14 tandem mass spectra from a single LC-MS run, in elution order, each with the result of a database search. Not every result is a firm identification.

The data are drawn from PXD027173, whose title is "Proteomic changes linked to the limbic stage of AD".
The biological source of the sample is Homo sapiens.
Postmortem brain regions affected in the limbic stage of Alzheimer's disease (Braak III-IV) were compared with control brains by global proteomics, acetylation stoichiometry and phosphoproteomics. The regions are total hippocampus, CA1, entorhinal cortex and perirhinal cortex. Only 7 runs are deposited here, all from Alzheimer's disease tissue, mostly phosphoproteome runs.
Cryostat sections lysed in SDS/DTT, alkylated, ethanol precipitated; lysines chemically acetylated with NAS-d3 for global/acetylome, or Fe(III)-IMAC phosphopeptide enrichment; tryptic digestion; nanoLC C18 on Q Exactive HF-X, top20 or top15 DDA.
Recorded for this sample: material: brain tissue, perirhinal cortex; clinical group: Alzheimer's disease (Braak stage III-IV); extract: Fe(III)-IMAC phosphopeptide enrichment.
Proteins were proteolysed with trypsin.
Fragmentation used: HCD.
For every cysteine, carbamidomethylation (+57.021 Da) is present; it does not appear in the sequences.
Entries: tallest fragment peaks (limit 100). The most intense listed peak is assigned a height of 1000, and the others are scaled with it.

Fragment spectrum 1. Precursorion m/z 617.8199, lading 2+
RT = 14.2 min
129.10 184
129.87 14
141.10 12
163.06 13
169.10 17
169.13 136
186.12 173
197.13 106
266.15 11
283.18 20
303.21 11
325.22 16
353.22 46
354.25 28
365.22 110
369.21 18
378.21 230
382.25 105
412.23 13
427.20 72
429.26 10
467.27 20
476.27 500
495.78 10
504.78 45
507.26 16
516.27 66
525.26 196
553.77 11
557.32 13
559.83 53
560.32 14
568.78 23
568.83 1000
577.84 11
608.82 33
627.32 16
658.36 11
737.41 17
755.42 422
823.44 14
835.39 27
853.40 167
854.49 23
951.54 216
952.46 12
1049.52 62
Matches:
* GKPVPTQGS[Phospho]RK (confidence 0.95)
Calculated monoisotopic mass: 1233.6231 Da | Error: +1.7 ppm | Cleavages seen: 4 of 10 | Protein: 2',3'-cyclic-nucleotide 3'-phosphodiesterase (CNP, P09543) | Residues: 401-411 | Residues whose order the peaks leave open: G1-K2, P5-S9, R10-K11
Ion assignments: {"303.21": "y2", "853.40": "y7", "427.20": "y7^2", "952.46": "y8", "1049.52": "y9", "525.26": "y9^2", "186.12": "b2", "283.18": "b3", "382.25": "b4", "129.10": "y1-H2O", "429.26": "y4-H3PO4", "557.32": "y5-H3PO4", "658.36": "y6-H3PO4", "755.42": "y7-H3PO4", "835.39": "y7-H2O", "378.21": "y7-H3PO4^2", "854.49": "y8-H3PO4", "951.54": "y9-H3PO4", "476.27": "y9-H3PO4^2", "169.10": "b2-NH3", "266.15": "b3-NH3", "365.22": "b4-NH3", "495.78": "b10-H3PO4^2", "354.25": "a4", "568.83": "p-H3PO4^2", "608.82": "p-H2O^2", "169.13": "int PV-CO", "197.13": "int PV", "325.22": "int KPV"}

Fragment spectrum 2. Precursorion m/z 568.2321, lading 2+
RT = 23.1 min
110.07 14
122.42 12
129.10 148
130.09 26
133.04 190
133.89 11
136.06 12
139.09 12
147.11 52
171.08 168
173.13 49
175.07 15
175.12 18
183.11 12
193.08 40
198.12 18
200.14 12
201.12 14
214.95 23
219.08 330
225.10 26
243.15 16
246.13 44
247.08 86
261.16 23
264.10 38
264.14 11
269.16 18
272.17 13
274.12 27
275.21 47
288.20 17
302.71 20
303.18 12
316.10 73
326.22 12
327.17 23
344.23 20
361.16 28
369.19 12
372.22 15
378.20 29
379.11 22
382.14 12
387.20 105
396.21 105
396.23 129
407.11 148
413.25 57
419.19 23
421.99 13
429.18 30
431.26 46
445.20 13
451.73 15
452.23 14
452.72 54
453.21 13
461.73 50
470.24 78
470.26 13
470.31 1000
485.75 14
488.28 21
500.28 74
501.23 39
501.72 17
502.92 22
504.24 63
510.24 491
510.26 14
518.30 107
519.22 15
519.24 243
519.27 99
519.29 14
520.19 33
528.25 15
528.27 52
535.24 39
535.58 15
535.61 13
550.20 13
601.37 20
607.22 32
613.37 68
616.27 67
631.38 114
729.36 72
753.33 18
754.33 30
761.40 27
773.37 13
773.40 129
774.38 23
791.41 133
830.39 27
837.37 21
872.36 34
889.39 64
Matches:
* DMCLSSS[Phospho]KK (confidence 0.70)
* DMCLSS[Phospho]SKK (confidence 0.30)
The doubt is over which residue is modified.
Protein: Synaptic vesicle glycoprotein 2B (SV2B, Q7L1I2) | Residues: 139-147
Ion assignments for the first candidate: {"147.11": "y1", "275.21": "y2", "616.27": "y5", "729.36": "y6", "889.39": "y7", "445.20": "y7^2", "247.08": "b2", "407.11": "b3", "520.19": "b4", "607.22": "b5", "129.10": "y1-H2O", "130.09": "y1-NH3", "344.23": "y3-H3PO4", "431.26": "y4-H3PO4", "518.30": "y5-H3PO4", "631.38": "y6-H3PO4", "791.41": "y7-H3PO4", "872.36": "y7-NH3", "396.21": "y7-H3PO4^2", "461.73": "y8-H3PO4^2", "219.08": "a2", "379.11": "a3", "519.24": "p-H3PO4^2", "361.16": "int CLS", "133.04": "C(cam) immonium"}

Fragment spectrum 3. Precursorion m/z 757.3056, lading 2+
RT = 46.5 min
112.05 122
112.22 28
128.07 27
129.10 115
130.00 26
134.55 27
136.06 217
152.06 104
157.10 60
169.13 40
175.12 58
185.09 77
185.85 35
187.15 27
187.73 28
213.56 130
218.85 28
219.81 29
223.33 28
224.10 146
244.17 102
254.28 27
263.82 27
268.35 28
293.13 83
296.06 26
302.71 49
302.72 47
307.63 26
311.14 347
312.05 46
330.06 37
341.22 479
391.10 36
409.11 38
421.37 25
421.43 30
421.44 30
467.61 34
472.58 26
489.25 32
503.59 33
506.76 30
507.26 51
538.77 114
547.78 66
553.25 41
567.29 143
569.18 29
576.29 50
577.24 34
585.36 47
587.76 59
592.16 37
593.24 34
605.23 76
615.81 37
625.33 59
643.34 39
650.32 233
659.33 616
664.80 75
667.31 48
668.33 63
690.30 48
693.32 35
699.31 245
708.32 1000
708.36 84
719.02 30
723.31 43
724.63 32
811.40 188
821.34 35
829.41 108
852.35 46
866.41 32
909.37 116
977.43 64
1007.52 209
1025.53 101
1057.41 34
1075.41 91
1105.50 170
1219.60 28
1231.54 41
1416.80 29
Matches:
* SPGS[Phospho]PVGEGTGS[Phospho]PPK (confidence 0.60)
* S[Phospho]PGSPVGEGTGS[Phospho]PPK (confidence 0.30)
* SPGS[Phospho]PVGEGT[Phospho]GSPPK (confidence 0.05)
The doubt is over which residue is modified.
Protein: Alpha-adducin (ADD1, P35611) | Residues: 355-369
Ion assignments for the first candidate: {"244.17": "y2", "341.22": "y3", "723.31": "y7", "852.35": "y8", "909.37": "y9", "1105.50": "y11", "553.25": "y11^2", "185.09": "b2", "409.11": "b4", "605.23": "b6", "129.10": "y1-H2O", "625.33": "y7-H3PO4", "811.40": "y9-H3PO4", "1007.52": "y11-H3PO4", "587.76": "y12-H3PO4^2", "1231.54": "y13-H3PO4", "664.80": "y14-H3PO4^2", "224.10": "b3-H2O", "311.14": "b4-H3PO4", "391.10": "b4-H2O", "507.26": "b6-H3PO4", "693.32": "b8-H3PO4", "1075.41": "b12-H3PO4", "157.10": "a2", "577.24": "a6", "708.32": "p-H3PO4^2"}

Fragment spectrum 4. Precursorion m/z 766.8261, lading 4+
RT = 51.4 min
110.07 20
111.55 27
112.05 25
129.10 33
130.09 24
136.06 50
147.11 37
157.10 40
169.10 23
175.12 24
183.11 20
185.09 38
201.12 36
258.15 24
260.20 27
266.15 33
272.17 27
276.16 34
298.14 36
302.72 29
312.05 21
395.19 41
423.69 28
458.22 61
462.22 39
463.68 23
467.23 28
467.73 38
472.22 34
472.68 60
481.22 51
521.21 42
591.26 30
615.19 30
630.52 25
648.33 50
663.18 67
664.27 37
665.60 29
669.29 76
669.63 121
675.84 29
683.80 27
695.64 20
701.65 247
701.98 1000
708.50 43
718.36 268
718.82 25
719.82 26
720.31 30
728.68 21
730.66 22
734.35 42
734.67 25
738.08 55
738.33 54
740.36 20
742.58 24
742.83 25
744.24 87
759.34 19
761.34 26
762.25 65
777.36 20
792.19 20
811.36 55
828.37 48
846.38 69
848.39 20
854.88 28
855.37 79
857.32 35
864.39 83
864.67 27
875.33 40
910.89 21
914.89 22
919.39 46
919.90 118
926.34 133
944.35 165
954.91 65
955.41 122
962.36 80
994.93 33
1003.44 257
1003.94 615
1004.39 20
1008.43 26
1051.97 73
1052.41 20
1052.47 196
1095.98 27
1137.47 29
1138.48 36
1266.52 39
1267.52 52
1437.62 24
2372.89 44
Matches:
* EQS[Phospho]HAEISPPAESGQAVEECKEEGEEK (confidence 0.99)
Calculated monoisotopic mass: 3063.2652 Da | Error: +3.3 ppm | Cleavages seen: 18 of 26 | Protein: A-kinase anchor protein 12 (AKAP12, Q02952) | Residues: 246-272 | Residues whose order the peaks leave open: E1-E6, G14-Q15, A16-V17, G24-E25
Ion assignments: {"147.11": "y1", "276.16": "y2", "462.22": "y4", "591.26": "y5", "720.31": "y6", "848.39": "y7", "1008.43": "y8", "1137.47": "y9", "1266.52": "y10", "718.82": "y12^2", "811.36": "y14^2", "854.88": "y15^2", "919.39": "y16^2", "954.91": "y17^2", "1003.44": "y18^2", "669.29": "y18^3", "1051.97": "y19^2", "701.65": "y19^3", "730.66": "y20^3", "762.25": "b6", "875.33": "b7", "962.36": "b8", "129.10": "y1-H2O", "130.09": "y1-NH3", "258.15": "y2-H2O", "615.19": "b5-H2O", "664.27": "b6-H3PO4", "744.24": "b6-H2O", "777.36": "b7-H3PO4", "857.32": "b7-H2O", "864.39": "b8-H3PO4", "944.35": "b8-H2O", "472.68": "b8-H2O^2", "481.22": "b9-H3PO4^2", "521.21": "b9-H2O^2", "266.15": "int PPA", "298.14": "int PAE", "395.19": "int PPAE", "110.07": "H immonium", "669.63": "y18^3 isotope", "955.41": "y17^2 isotope", "1138.48": "y9 isotope", "1267.52": "y10 isotope"}

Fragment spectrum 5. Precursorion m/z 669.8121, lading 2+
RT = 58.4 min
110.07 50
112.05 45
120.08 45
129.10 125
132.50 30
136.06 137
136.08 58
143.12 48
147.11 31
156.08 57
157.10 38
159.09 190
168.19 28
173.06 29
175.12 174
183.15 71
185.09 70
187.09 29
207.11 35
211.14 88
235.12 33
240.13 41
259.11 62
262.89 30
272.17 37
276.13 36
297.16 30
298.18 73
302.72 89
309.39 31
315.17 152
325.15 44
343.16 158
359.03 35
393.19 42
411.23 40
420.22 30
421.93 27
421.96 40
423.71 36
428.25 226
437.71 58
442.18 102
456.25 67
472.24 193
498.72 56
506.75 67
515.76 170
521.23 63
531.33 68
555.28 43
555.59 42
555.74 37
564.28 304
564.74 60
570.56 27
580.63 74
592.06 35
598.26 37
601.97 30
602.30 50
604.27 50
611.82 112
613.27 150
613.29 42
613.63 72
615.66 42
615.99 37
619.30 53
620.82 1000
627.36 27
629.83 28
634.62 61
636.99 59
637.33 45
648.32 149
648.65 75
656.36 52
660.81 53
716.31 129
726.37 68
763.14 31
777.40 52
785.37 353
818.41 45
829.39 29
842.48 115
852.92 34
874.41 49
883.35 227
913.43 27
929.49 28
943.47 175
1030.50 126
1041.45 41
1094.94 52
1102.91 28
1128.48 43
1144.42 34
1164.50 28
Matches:
* LPSPS[Phospho]MDKIDR (confidence 0.99)
Calculated monoisotopic mass: 1337.6051 Da | Error: +3.4 ppm | Cleavages seen: 6 of 10 | Protein: E3 ubiquitin-protein ligase TRIM36 (TRIM36, Q9NQ86) | Residues: 85-95 | Residues whose order the peaks leave open: P4-S5, M6-D7, K8-D10
Ion assignments: {"175.12": "y1", "531.33": "y4", "777.40": "y6", "1041.45": "y8", "521.23": "y8^2", "1128.48": "y9", "564.74": "y9^2", "613.27": "y10^2", "211.14": "b2", "298.18": "b3", "1164.50": "b10", "315.17": "y5-NH3^2", "423.71": "y7-H3PO4^2", "943.47": "y8-H3PO4", "472.24": "y8-H3PO4^2", "1030.50": "y9-H3PO4", "515.76": "y9-H3PO4^2", "555.74": "y9-H2O^2", "564.28": "y10-H3PO4^2", "604.27": "y10-H2O^2", "183.15": "a2", "620.82": "p-H3PO4^2", "660.81": "p-H2O^2"}

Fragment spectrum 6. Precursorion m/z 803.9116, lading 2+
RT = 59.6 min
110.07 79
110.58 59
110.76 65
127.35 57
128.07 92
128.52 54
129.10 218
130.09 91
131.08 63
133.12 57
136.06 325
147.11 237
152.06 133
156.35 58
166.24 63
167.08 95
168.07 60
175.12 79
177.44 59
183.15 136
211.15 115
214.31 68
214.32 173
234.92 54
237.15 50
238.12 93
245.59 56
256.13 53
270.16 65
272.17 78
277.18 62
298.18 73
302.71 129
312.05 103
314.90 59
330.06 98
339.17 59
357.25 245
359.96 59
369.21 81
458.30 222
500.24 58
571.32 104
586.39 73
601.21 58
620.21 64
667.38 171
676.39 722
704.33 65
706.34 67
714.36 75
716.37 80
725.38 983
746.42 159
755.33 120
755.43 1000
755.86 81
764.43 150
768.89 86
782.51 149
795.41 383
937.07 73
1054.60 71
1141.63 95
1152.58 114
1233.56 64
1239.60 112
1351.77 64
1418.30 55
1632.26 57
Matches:
* ASPLSSDS[Phospho]PVKTPIK (confidence 0.50)
* ASPLSS[Phospho]DSPVKTPIK (confidence 0.35)
* ASPLS[Phospho]SDSPVKTPIK (confidence 0.10)
The doubt is over which residue is modified.
Protein: C2 domain-containing protein 2 (C2CD2, Q9Y426) | Residues: 434-448
Ion assignments for the first candidate: {"147.11": "y1", "357.25": "y3", "458.30": "y4", "586.39": "y5", "782.51": "y7", "256.13": "b3", "369.21": "b4", "129.10": "y1-H2O", "130.09": "y1-NH3", "238.12": "b3-H2O", "131.08": "a2", "298.18": "int SPL", "500.24": "int PLSSD"}

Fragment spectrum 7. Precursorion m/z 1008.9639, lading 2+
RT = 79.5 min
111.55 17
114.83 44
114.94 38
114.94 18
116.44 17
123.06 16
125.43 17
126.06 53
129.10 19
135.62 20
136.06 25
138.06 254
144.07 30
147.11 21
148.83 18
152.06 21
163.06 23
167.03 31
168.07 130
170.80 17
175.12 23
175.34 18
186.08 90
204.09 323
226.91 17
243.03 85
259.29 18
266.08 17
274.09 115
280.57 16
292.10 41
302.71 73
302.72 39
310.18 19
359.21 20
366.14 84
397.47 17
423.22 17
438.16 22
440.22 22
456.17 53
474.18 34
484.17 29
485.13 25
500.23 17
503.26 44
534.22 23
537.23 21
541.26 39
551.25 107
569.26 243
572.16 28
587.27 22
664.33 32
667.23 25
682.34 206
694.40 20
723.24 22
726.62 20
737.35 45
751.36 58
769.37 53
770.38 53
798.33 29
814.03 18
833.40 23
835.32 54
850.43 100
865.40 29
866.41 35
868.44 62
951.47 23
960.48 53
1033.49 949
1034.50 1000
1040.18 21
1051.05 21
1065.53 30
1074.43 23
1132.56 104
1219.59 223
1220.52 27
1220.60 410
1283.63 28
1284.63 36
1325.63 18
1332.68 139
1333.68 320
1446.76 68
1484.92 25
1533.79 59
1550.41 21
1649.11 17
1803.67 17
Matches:
* T[Phospho]SSESIISVPASSTSGSPSR (confidence 0.40)
* TSS[Phospho]ESIISVPASSTSGSPSR (confidence 0.30)
* TS[Phospho]SESIISVPASSTSGSPSR (confidence 0.25)
The doubt is over which residue is modified.
Protein: Actin-binding LIM protein 2 (ABLIM2, Q6H8Q1) | Residues: 278-297
Ion assignments for the first candidate: {"175.12": "y1", "359.21": "y3", "503.26": "y5", "865.40": "y9", "1033.49": "y11", "1132.56": "y12", "1219.59": "y13", "1332.68": "y14", "485.13": "b4", "572.16": "b5", "798.33": "b7", "474.18": "b5-H3PO4", "587.27": "b6-H3PO4", "667.23": "b6-H2O", "1034.50": "y11 isotope"}

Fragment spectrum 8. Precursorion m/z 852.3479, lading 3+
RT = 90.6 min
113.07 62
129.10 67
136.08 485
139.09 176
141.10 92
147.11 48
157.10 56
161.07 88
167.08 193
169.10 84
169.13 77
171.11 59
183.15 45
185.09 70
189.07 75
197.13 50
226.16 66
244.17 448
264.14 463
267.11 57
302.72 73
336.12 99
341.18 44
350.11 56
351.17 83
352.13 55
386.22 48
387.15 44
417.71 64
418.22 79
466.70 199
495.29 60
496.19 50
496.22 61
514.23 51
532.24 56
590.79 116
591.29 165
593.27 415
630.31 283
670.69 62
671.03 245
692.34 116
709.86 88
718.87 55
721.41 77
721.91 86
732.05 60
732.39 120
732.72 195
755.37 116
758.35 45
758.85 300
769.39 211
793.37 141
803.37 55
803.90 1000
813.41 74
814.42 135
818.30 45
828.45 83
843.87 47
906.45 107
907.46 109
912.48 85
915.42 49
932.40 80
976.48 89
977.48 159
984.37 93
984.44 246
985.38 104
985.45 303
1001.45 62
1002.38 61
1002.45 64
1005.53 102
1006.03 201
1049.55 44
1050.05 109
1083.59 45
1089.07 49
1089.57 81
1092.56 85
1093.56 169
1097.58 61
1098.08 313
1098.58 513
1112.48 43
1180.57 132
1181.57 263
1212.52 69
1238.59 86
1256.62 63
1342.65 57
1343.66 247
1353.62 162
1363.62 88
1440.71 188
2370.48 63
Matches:
* EHFQAGPFSPCS[Phospho]PTPPGQS[Phospho]PNR (confidence 0.30)
* EHFQAGPFSPCSPT[Phospho]PPGQS[Phospho]PNR (confidence 0.25)
* something else (confidence 0.45)
The doubt is over which residue is modified.
Ion assignments for the first candidate: {"386.22": "y3", "932.40": "y8", "466.70": "y8^2", "267.11": "b2", "1001.45": "b9", "417.71": "y8-H3PO4^2", "1112.48": "y10-H2O", "1002.45": "b9 isotope"}

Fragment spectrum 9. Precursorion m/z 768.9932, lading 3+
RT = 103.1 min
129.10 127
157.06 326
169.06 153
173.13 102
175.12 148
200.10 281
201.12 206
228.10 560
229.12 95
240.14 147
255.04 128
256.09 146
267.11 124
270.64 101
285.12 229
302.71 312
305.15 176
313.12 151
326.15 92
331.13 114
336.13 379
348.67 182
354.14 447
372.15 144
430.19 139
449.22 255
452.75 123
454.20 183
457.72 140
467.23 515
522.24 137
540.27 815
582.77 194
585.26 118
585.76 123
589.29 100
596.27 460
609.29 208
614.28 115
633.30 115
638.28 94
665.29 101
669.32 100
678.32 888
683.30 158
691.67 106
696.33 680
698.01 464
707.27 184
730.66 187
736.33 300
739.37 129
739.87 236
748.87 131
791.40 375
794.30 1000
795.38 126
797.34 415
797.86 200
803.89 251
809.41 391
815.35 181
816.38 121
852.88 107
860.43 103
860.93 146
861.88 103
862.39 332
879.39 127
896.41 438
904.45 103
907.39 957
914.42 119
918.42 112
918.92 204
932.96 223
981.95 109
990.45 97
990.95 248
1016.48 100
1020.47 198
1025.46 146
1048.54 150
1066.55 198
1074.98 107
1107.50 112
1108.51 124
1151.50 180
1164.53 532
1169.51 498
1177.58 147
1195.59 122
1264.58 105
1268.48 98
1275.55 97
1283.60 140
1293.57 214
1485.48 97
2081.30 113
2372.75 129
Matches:
* SS[Phospho]AGSLESNVEGSIISS[Phospho]PHMR (confidence 0.60)
* S[Phospho]SAGSLESNVEGSIISS[Phospho]PHMR (confidence 0.35)
The doubt is over which residue is modified.
Protein: Isoform 3 of IQ motif and SEC7 domain-containing protein 1 (IQSEC1, Q6DN90-3) | Residues: 925-945
Ion assignments for the first candidate: {"175.12": "y1", "540.27": "y4", "270.64": "y4^2", "707.27": "y5", "354.14": "y5^2", "794.30": "y6", "907.39": "y7", "454.20": "y7^2", "1020.47": "y8", "1107.50": "y9", "1164.53": "y10", "582.77": "y10^2", "1293.57": "y11", "861.88": "y15^2", "918.42": "y16^2", "990.45": "y18^2", "255.04": "b2", "609.29": "y5-H3PO4", "305.15": "y5-H3PO4^2", "696.33": "y6-H3PO4", "348.67": "y6-H3PO4^2", "809.41": "y7-H3PO4", "1066.55": "y10-H3PO4", "1195.59": "y11-H3PO4", "1275.55": "y11-H2O", "638.28": "y11-H2O^2", "852.88": "y15-H2O^2", "157.06": "b2-H3PO4", "228.10": "b3-H3PO4", "285.12": "b4-H3PO4", "372.15": "b5-H3PO4", "614.28": "b7-H3PO4", "815.35": "b9-H3PO4", "914.42": "b10-H3PO4", "1268.48": "b13-NH3", "736.33": "p-H3PO4^3", "173.13": "int SL-CO", "201.12": "int SL", "229.12": "int VE", "313.12": "int ESN-H2O", "331.13": "int ESN", "430.19": "int ESNV", "918.92": "y16^2 isotope", "1108.51": "y9 isotope"}

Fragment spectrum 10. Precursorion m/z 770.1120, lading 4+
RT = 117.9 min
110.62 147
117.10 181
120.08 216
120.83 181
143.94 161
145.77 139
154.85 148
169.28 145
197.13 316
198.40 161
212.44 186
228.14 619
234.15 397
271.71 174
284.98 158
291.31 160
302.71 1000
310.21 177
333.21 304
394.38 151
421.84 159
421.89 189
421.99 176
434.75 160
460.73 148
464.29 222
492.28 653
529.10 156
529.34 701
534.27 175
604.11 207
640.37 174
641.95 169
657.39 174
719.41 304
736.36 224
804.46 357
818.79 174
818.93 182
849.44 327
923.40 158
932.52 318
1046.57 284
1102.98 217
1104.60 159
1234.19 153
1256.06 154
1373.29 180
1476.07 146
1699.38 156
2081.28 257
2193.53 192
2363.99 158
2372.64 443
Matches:
* VQPPSPLPSSMDSNSS[Phospho]PEEVQFQPVVSK (confidence 0.40)
* VQPPSPLPSSMDSNS[Phospho]SPEEVQFQPVVSK (confidence 0.15)
* VQPPSPLPSS[Phospho]MDSNSSPEEVQFQPVVSK (confidence 0.10)
* VQPPSPLPSSMDS[Phospho]NSSPEEVQFQPVVSK (confidence 0.10)
* something else (confidence 0.25)
The doubt is over which residue is modified.
Ion assignments for the first candidate: {"234.15": "y2", "333.21": "y3", "529.34": "y5", "657.39": "y6", "804.46": "y7", "932.52": "y8", "228.14": "b2", "719.41": "b7", "640.37": "y6-NH3", "492.28": "int PPSPL", "120.08": "F immonium"}

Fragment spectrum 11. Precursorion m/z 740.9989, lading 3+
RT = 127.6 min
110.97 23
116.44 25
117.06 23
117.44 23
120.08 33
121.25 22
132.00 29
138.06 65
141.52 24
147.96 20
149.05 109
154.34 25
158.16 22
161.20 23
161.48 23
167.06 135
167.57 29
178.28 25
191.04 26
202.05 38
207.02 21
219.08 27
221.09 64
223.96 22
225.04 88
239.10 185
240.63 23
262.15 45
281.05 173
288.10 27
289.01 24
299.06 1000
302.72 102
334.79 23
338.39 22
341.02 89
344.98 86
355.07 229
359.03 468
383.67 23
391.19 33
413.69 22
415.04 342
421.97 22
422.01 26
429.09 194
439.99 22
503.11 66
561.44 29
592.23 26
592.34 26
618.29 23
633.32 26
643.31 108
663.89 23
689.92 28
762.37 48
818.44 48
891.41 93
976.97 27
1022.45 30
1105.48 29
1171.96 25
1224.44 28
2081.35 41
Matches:
* AM[Oxidation]SIASILTNT[Phospho]MEELEESR (confidence 0.50)
* AM[Oxidation]SIAS[Phospho]ILTNTMEELEESR (confidence 0.15)
* AM[Oxidation]SIASILT[Phospho]NTMEELEESR (confidence 0.10)
* AM[Oxidation]S[Phospho]IASILTNTMEELEESR (confidence 0.10)
The doubt is over which residue is modified.
Protein: Sodium channel protein type 2 subunit alpha (SCN2A, Q99250) | Residues: 704-722
Ion assignments for the first candidate: {"262.15": "y2", "391.19": "y3", "633.32": "y5", "762.37": "y6", "891.41": "y7", "1022.45": "y8", "219.08": "b2", "1105.48": "y9-H3PO4", "288.10": "b3-H2O"}

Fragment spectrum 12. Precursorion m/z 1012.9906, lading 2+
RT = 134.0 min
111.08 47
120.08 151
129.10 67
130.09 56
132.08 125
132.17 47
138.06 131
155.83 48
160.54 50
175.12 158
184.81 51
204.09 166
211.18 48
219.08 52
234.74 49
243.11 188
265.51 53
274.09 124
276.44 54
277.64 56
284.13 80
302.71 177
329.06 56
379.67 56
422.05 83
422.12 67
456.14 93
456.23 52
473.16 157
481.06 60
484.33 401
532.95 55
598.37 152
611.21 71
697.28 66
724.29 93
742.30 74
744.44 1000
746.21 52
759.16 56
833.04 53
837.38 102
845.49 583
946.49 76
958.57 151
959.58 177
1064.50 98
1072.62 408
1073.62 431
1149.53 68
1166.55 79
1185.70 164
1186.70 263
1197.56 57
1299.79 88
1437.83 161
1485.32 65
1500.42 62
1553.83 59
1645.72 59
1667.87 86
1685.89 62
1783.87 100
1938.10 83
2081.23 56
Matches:
* NQDDSS[Phospho]LLNLTPYPLVR (confidence 0.55)
* NQDDS[Phospho]SLLNLTPYPLVR (confidence 0.45)
The doubt is over which residue is modified.
Protein: Regulator of G-protein signaling 7-binding protein (RGS7BP, Q6MZT1) | Residues: 226-242
Ion assignments for the first candidate: {"175.12": "y1", "484.33": "y4", "744.44": "y6", "845.49": "y7", "958.57": "y8", "1072.62": "y9", "1185.70": "y10", "243.11": "b2", "473.16": "b4", "456.14": "b4-NH3", "742.30": "b7-H3PO4", "959.58": "y8 isotope", "1073.62": "y9 isotope"}

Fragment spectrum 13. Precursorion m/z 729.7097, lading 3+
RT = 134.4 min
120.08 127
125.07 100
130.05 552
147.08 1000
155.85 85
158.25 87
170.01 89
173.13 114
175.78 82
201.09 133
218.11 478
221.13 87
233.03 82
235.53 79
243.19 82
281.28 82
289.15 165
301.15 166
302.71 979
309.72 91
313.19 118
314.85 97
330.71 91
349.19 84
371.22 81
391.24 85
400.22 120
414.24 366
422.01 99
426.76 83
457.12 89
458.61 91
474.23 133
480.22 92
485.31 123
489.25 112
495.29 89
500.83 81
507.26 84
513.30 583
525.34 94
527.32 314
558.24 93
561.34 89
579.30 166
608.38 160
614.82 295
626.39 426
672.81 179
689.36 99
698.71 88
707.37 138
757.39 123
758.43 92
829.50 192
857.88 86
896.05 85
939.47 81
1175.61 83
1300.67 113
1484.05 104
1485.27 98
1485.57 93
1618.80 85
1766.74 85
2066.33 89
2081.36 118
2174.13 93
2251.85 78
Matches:
* VTGAALIPPPGGTSLTS[Phospho]LGQAAQ (confidence 0.80)
* VTGAALIPPPGGTS[Phospho]LTSLGQAAQ (confidence 0.05)
* something else (confidence 0.15)
The doubt is over which residue is modified.
Protein: NADH dehydrogenase [ubiquinone] 1 alpha subcomplex assembly factor 3 (NDUFAF3, Q9BU61) | Residues: 162-184
Ion assignments for the first candidate: {"147.08": "y1", "218.11": "y2", "289.15": "y3", "474.23": "y5", "400.22": "b5", "513.30": "b6", "626.39": "b7", "130.05": "y1-NH3", "201.09": "y2-NH3", "757.39": "y8-H3PO4", "495.29": "b6-H2O", "608.38": "b7-H2O", "173.13": "a2", "485.31": "a6", "301.15": "int TGAA", "313.19": "int GAAL", "349.19": "int PPPG", "507.26": "int PPPGGT"}

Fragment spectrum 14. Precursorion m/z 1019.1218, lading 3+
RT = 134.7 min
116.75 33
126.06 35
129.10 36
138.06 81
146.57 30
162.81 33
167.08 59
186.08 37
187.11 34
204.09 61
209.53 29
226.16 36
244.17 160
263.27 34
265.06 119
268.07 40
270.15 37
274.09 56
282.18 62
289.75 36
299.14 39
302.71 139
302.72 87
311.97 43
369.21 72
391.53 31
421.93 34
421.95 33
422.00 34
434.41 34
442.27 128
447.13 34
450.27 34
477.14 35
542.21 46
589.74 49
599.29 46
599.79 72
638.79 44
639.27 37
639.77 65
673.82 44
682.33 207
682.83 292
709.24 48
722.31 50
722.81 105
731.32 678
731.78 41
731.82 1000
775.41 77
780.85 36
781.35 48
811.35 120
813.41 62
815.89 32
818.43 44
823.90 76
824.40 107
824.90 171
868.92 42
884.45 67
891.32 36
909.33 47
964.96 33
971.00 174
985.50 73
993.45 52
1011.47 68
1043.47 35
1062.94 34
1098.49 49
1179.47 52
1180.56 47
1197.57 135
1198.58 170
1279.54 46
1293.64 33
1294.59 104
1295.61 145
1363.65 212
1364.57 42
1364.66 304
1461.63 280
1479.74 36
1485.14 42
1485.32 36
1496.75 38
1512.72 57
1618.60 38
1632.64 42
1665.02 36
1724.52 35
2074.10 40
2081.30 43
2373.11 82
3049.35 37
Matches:
* SLS[Phospho]PEDAESLSVLSVPS[Phospho]PDTANQEPTPK (confidence 0.55)
* S[Phospho]LSPEDAESLSVLSVPS[Phospho]PDTANQEPTPK (confidence 0.45)
The doubt is over which residue is modified.
Protein: Microtubule-associated protein 1A (MAP1A, P78559) | Residues: 1144-1171
Ion assignments for the first candidate: {"244.17": "y2", "442.27": "y4", "813.41": "y7", "884.45": "y8", "985.50": "y9", "1197.57": "y11", "599.29": "y11^2", "1364.57": "y12", "1461.63": "y13", "731.32": "y13^2", "780.85": "y14^2", "709.24": "b6", "909.33": "b8", "129.10": "y1-H2O", "226.16": "y2-H2O", "1180.56": "y11-NH3", "1363.65": "y13-H3PO4", "722.31": "y13-H2O^2", "964.96": "y18-H2O^2", "270.15": "b3-H3PO4", "811.35": "b8-H3PO4", "891.32": "b8-H2O", "1011.47": "b10-H3PO4", "1098.49": "b11-H3PO4", "1496.75": "b15-H3PO4", "477.14": "int PS[Phospho]PD", "542.21": "int PEDAE", "731.82": "y13^2 isotope", "781.35": "y14^2 isotope", "1198.58": "y11 isotope", "1364.66": "y13-H3PO4 isotope"}